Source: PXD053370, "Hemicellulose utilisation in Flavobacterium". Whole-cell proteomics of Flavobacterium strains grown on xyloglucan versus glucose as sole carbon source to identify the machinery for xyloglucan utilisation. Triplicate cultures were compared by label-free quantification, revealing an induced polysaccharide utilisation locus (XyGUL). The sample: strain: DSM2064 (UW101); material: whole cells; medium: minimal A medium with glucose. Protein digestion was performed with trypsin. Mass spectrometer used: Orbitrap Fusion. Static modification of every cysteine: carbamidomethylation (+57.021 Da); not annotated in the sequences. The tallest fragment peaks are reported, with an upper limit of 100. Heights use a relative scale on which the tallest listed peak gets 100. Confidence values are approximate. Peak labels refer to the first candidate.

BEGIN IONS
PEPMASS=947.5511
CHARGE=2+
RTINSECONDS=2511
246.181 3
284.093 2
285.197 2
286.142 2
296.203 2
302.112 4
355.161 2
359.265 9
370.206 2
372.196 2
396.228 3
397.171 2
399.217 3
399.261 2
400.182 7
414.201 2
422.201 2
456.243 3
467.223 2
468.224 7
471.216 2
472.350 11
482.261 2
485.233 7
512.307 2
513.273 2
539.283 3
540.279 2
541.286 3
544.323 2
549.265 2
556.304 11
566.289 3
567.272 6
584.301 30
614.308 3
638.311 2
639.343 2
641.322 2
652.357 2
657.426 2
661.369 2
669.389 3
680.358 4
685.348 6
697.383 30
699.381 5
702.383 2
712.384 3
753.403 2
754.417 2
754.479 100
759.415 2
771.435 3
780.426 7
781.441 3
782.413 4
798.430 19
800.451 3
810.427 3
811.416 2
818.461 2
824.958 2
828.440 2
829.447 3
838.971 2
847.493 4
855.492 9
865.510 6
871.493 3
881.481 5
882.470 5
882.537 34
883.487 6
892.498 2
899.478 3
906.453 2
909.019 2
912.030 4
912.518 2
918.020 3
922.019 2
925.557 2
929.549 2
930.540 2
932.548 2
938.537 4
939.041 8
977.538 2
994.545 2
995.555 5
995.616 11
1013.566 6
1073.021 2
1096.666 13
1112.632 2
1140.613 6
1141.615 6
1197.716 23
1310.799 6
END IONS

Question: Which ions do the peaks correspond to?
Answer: 246.181 -> y2 +VK, 359.265 -> y3 +L, 472.350 -> y4 +L, 657.426 -> y6 +GQ, 754.479 -> y7 +P, 882.537 -> y8 +Q, 995.616 -> y9 +L, 1096.666 -> y10 +T, 1197.716 -> y11 +T, 1310.799 -> y12 +L, 855.492 -> y16²⁺, 912.030 -> y17²⁺ +I, 370.206 -> b4, 485.233 -> b5 +D, 584.301 -> b6 +V, 697.383 -> b7 +L, 798.430 -> b8 +T, 899.478 -> b9 +T, 1140.613 -> b11 +LQ, 865.510 -> y8-NH3, 818.461 -> y15-NH3²⁺, 467.223 -> b5-H2O, 566.289 -> b6-H2O, 567.272 -> b6-NH3, 680.358 -> b7-NH3, 780.426 -> b8-H2O, 994.545 -> b10-H2O, 556.304 -> a6, 669.389 -> a7, 1112.632 -> a11, 938.537 -> p-H2O²⁺, 939.041 -> p-NH3²⁺, 400.182 -> int. GQDV, 456.243 -> int. QDVL, 1141.615 -> b11 13C

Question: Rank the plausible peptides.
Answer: AIGQDVLTTLQPGQLLVK
Assignment confidence: 0.85
Alternative assignments: ALGQDVLTTLQPGQLLVK [0.15]
These differ only by I and L, which have the same mass.

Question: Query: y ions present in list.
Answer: y2, y3, y4, y6, y7, y8, y9, y10, y11, y12, y16 and y17.

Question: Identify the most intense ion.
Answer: For m/z 754.479, the assignment is y7: the last 7 residues (PGQLLVK), charge 1+.

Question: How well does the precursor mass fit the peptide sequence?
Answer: The calculated m/z is 947.5540, so the error is -3.1 ppm.